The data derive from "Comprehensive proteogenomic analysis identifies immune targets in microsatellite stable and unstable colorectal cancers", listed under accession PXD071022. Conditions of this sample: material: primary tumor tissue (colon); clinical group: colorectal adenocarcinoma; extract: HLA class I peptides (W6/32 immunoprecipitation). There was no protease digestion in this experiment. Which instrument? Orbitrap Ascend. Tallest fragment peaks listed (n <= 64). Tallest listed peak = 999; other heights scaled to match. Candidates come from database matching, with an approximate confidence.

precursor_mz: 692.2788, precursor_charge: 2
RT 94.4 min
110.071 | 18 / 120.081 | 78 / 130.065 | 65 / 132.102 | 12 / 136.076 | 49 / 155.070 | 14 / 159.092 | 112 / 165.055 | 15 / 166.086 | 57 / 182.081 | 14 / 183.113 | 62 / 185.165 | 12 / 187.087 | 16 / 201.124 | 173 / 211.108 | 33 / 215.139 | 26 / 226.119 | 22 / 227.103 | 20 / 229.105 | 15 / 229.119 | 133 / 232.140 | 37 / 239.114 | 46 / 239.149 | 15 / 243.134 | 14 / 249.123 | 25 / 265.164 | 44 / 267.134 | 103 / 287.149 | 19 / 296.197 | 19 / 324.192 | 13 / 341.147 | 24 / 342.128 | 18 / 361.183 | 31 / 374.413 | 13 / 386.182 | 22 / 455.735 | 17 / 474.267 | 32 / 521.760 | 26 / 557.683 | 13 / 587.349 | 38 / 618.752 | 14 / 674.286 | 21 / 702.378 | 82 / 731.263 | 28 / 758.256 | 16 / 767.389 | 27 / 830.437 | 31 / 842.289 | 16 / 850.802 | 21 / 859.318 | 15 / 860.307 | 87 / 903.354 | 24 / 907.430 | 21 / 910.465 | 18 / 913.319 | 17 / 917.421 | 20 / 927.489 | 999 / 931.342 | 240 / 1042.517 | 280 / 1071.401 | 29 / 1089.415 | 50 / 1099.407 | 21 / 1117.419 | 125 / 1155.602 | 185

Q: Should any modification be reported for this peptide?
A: None to report.

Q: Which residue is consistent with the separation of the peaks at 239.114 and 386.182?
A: Observed difference: 147.068. Matching residue: phenylalanine (F). Residue mass: 147.068.

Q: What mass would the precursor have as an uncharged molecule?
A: 1382.543 Da, calculated as (m/z − 1.00728) × 2.

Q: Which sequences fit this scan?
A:
  THFDDDEAWTF, 99%

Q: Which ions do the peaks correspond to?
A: b8 (931.342), b9 (1117.419), W immonium (159.092), y2 (267.134), b7 (860.307), F immonium (120.081), y1 (166.086), b2 (239.114), b6 (731.263), y2-H2O (249.123), a8 (903.354), b3 (386.182), b9-H2O (1099.407), H immonium (110.071), b7-H2O (842.289)
Looks chimeric with: EVIDPQDLLEGR/2 at m/z 692.36, with b2 (229.119), y2 (232.140), y3 (361.183), y4 (474.267), y5 (587.349), y6 (702.378), y7 (830.437), y8 (927.489), y9 (1042.517), y10 (1155.602)